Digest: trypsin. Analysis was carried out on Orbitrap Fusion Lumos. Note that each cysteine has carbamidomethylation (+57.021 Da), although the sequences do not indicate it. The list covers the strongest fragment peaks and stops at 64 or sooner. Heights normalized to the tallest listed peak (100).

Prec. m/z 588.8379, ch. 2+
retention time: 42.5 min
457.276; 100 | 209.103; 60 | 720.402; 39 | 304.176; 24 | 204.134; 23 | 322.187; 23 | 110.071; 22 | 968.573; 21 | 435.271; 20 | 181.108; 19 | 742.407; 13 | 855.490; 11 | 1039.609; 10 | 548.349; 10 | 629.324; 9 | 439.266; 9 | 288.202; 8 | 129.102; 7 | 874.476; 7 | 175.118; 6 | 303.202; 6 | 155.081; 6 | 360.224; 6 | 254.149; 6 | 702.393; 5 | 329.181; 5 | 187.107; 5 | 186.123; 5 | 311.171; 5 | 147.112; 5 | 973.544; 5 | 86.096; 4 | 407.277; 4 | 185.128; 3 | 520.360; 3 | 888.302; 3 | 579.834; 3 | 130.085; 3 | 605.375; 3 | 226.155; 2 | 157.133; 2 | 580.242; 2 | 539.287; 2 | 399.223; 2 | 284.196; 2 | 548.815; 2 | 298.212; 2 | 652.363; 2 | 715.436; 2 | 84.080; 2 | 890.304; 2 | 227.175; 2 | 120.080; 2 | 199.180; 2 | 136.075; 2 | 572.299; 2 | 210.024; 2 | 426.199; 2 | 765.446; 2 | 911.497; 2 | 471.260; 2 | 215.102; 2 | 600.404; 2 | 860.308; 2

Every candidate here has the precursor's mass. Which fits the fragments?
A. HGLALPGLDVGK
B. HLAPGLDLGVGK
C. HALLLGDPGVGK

Which one? C, HALLLGDPGVGK.

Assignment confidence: 0.99
What each peak is: y5 = 457.28, b2 = 209.10, b7 = 720.40, b3-H2O = 304.18, y2 = 204.13, b3 = 322.19, imm. H = 110.07, y10 = 968.57, b4 = 435.27, a2 = 181.11, y8 = 742.41, y9 = 855.49, y11 = 1039.61, b5 = 548.35, y7 = 629.32, y1-H2O = 129.10, b9 = 874.48, y3 = 303.20, int PG = 155.08, y4 = 360.22, int PGV = 254.15, b7-H2O = 702.39, y2-NH3 = 187.11, y2-H2O = 186.12, int PGVG = 311.17, y1 = 147.11, b10 = 973.54, imm. L/I = 86.10, a4 = 407.28, int AL = 185.13, a5 = 520.36, p-H2O^2 = 579.83, y1-NH3 = 130.09, b6 = 605.38, int AL-CO = 157.13, int LLGD = 399.22, int LLG = 284.20, int ALL = 298.21, imm. K-NH3 = 84.08, int LL = 227.18, int LL-CO = 199.18, y6 = 572.30